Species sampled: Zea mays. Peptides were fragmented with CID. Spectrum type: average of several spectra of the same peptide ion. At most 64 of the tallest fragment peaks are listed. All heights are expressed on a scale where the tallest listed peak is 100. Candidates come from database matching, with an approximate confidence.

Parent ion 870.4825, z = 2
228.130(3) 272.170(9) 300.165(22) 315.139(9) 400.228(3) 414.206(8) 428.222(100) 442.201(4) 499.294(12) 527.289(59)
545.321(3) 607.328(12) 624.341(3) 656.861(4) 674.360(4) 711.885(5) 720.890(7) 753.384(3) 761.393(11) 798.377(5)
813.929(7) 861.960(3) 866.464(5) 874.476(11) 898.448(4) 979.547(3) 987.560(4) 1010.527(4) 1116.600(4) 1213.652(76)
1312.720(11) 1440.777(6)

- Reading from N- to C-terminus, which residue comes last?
  K, lysine.

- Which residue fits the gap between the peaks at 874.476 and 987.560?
  For a gap of 113.084, the match is leucine or isoleucine (L/I), with residue mass 113.084.

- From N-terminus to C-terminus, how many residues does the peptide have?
  Number of residues: 15.

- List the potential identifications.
  IWQVPEILSEEVLGK 0.99

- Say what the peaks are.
  428.222,b3+
1213.652,y11+
527.289,b4+
300.165,b2+
607.328,y11++
499.294,a4+
761.393,y7+
874.476,y8+
1312.720,y12+
272.170,a2+
315.139,internal WQ
414.206,internal WQV
813.929,y14++
720.890,y13++
1440.777,y13+
711.885,y13-H2O++
866.464,b7+
987.560,y9+
656.861,y12++
674.360,y6+
1116.600,y10+
228.130,internal QV
861.960,precursor-NH3++
400.228,a3+
979.547,b8+
545.321,y5+
624.341,b5+
753.384,b6+

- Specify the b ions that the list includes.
  b2, b3, b4, b5, b6, b7 and b8.

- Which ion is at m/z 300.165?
  That's b2+ at m/z 300.165, in other words the first 2 residues (IW), charge 1+.

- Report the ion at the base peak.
  The m/z 428.222 peak is b3+, meaning the first 3 residues (IWQ), charge 1+.